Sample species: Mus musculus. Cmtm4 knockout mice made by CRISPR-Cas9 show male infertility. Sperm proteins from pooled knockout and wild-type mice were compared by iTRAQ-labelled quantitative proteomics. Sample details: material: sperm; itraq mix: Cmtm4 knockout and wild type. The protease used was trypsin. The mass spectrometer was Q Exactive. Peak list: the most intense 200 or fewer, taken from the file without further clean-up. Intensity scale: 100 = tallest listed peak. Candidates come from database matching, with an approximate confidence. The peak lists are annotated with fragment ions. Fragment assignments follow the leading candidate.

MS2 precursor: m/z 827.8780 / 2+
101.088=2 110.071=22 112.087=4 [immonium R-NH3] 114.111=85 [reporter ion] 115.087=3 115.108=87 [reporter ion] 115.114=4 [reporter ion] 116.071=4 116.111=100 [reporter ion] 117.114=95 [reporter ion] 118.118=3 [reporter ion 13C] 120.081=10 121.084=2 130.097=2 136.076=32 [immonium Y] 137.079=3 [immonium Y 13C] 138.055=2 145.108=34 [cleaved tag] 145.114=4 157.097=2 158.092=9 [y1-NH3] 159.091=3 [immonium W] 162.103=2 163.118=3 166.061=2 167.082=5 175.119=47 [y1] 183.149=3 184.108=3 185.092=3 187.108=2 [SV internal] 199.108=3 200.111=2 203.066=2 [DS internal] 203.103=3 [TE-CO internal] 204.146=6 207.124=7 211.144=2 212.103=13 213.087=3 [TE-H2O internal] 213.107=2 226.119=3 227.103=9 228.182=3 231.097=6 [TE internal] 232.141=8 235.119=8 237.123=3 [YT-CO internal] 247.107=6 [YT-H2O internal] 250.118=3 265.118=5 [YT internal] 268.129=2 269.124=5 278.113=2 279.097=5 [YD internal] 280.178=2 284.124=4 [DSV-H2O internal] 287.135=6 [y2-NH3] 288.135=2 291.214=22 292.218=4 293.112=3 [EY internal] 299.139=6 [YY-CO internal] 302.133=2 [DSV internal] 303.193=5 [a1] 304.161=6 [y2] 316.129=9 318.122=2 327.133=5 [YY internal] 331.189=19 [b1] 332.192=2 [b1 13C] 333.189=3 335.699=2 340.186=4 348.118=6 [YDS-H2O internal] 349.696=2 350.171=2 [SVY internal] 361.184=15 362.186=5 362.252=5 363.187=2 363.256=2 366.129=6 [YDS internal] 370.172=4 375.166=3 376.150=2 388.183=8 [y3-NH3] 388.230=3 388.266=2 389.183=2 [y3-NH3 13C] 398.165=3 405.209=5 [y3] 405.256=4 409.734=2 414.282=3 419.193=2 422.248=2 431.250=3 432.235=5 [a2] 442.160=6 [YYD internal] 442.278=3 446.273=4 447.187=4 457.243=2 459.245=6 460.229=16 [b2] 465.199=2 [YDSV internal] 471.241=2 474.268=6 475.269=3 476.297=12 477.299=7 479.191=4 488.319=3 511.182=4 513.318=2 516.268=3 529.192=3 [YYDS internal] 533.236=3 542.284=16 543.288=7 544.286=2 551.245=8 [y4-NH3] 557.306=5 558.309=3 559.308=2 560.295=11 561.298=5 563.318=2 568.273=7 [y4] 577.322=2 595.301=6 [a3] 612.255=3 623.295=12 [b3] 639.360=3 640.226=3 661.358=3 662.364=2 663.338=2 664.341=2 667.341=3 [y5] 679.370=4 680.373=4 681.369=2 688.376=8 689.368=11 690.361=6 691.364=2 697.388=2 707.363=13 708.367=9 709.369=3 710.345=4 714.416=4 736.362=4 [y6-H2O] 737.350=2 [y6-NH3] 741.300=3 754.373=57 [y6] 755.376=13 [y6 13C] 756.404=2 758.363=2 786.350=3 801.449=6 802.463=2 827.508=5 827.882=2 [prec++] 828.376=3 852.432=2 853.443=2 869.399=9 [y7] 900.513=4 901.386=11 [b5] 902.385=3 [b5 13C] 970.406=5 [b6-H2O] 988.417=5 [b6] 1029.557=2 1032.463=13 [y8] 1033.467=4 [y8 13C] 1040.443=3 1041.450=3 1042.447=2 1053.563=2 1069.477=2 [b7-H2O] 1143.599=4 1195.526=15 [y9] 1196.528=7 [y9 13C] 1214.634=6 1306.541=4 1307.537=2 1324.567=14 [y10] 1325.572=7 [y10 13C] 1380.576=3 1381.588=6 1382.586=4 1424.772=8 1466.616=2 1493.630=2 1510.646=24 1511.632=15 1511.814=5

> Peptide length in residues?
A total of 11 residues.

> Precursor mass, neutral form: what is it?
1653.741 Da [(m/z − 1.00728) × 2].

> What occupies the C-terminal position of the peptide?
R (arginine).

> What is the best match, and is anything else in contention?
[+144.1021]-WEYYDSVYTER 99%

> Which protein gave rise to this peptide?
Dipeptidyl peptidase 4 (Dpp4, P28843), residues 653 to 663.

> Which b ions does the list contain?
b1, b2, b3, b5 and b6.

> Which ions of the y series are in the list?
y1, y2, y3, y4, y5, y6, y7, y8, y9 and y10.